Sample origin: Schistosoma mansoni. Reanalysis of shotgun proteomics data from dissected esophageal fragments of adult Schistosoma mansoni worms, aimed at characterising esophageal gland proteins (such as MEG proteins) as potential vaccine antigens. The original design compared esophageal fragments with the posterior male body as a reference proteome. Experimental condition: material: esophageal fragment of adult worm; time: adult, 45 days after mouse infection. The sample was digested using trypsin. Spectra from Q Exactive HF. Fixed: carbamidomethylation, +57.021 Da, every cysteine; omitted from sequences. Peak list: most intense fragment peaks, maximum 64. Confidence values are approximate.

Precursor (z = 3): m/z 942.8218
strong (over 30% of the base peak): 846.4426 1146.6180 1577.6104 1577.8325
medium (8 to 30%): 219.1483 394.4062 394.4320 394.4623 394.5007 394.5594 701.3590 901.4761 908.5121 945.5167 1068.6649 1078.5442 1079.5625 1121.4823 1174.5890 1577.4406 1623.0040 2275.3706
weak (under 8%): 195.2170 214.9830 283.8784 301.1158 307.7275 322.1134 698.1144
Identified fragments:
y7	846.4426
y10	1174.5890
y8	945.5167
b8	908.5121
int(AND)	301.1158
Best match: LKNEPNLVLAAMDATANDVPSPYQVR (prob. 60%)
Observed mass: 2825.444 Da